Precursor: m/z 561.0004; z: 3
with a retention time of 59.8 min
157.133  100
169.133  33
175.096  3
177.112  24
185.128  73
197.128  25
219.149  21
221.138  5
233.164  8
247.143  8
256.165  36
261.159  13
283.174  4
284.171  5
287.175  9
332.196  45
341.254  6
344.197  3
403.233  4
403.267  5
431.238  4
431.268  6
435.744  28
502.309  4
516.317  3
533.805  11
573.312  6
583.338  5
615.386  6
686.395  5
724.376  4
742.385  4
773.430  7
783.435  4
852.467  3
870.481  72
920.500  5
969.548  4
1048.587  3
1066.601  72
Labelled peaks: 157.133 [a2], 169.133 [internal VP-CO], 185.128 [b2], 197.128 [internal VP], 219.149 [internal FV-CO], 233.164 [internal IF-CO], 247.143 [internal FV], 256.165 [b3], 261.159 [internal IF], 284.171 [y2], 332.196 [internal AIF], 344.197 [internal FVP], 403.233 [internal LAAF], 431.238 [y3], 435.744 [y8²⁺], 516.317 [b5], 533.805 [y10²⁺], 573.312 [y5], 583.338 [y11²⁺], 615.386 [b6], 686.395 [y6], 773.430 [y7], 852.467 [y8-H2O], 870.481 [y8], 969.548 [y9], 1048.587 [y10-H2O], 1066.601 [y10]
Best hit: AIAIFVPVPSLAAFHK
Estimated probability: 0.99
Modified residues: none | Monoisotopic mass: 1679.9763 Da | Precursor mass error: +1.8 ppm | Matched intensity: 88% | Bond coverage: 11 of 15 | Measured neutral mass: 1679.979 Da

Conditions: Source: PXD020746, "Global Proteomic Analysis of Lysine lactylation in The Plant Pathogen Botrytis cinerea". Recorded for this sample: organism: Botrytis cinerea; strain: B05.10; material: mycelium; genotype: wild type; medium: YEPD; extract: anti-lactyllysine enriched tryptic peptides. The proteins were cleaved with trypsin. Instrument: Q Exactive HF (fragmentation by HCD).